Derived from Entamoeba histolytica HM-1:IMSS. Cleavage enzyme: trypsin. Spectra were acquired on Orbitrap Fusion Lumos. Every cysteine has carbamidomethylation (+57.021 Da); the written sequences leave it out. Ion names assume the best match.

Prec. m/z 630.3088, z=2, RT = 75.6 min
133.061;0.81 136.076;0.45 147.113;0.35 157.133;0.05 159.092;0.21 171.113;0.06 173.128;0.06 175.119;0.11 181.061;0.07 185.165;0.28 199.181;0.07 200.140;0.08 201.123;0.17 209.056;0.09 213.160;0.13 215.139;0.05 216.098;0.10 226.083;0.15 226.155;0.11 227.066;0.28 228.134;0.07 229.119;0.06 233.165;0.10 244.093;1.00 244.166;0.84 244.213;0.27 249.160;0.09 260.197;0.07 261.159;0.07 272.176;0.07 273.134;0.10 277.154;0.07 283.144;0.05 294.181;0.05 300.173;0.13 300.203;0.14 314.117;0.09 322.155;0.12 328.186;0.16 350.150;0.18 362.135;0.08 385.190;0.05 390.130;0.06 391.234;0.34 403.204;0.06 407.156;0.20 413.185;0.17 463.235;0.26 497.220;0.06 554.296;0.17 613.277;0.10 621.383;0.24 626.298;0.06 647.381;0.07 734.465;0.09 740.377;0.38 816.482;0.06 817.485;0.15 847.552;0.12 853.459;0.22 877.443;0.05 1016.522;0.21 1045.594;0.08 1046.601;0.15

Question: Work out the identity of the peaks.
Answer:
244.09 → b2
244.17 → y2
136.08 → Y immonium
740.38 → y5
147.11 → y1
391.23 → y3
227.07 → b2-NH3
463.24 → YIW internal
853.46 → y6
1016.52 → y7
159.09 → W immonium
407.16 → b3
350.15 → WY internal
554.30 → y4
226.08 → b2-H2O
300.17 → IW internal
322.16 → WY-CO internal
226.16 → y2-H2O
216.10 → a2
249.16 → YI-CO internal
277.15 → YI internal
272.18 → IW-CO internal
497.22 → WYF internal
390.13 → b3-NH3
626.30 → YIWY internal

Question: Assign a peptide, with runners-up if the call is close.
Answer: DQYIWYFPK - very strong

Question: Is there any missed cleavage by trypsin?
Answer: No, none.

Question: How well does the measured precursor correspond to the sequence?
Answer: Theoretical m/z = 630.3084, thus error = +0.6 ppm.

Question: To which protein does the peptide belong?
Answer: Pleckstrin homology (PH) domain containing protein (EHI_117920, C4LYX6), residues 73 to 81.